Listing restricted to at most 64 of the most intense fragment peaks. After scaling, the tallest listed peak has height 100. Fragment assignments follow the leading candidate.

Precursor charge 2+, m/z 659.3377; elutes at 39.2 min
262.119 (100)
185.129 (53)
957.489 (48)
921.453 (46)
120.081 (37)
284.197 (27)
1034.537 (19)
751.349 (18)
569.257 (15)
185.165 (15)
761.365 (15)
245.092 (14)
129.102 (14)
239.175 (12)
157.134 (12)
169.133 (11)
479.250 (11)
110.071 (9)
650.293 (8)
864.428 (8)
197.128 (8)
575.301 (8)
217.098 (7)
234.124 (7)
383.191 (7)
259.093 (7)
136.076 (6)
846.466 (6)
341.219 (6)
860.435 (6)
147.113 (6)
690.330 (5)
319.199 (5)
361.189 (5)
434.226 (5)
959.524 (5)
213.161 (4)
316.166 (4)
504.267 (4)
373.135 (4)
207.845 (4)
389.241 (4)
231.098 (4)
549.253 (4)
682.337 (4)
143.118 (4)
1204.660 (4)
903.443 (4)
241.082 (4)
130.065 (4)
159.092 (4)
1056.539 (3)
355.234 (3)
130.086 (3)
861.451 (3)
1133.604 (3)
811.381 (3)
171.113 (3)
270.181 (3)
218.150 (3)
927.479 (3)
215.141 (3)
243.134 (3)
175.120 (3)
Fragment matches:
y1: 147.113
y3: 389.241
y4: 504.267
y5: 575.301
y6: 690.330
y7: 761.365
y8: 860.435
y9: 957.489
y9 2+: 479.250
y10: 1056.539
b2: 262.119
b3: 361.189
y1-H2O: 129.102
y1-NH3: 130.086
b2-NH3: 245.092
a2: 234.124
int VA-CO: 143.118
int VP-CO: 169.133
int VA: 171.113
int VP: 197.128
int IE-CO: 215.141
int IE: 243.134
int ADAD: 373.135
int PVAD: 383.191
int PVADAD: 569.257
immonium F: 120.081
Top hit: FNVPVADADIEK
Confidence: near certain
PTMs: none
Molecular formula: C59H92N14O20
Matched intensity: 50%
Neutral mass: 1316.661 Da
Residues whose order the peaks leave open: F1-N2, I10-E11

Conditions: Proteolytic enzyme: trypsin. Spectra from Q Exactive, fragmentation method HCD.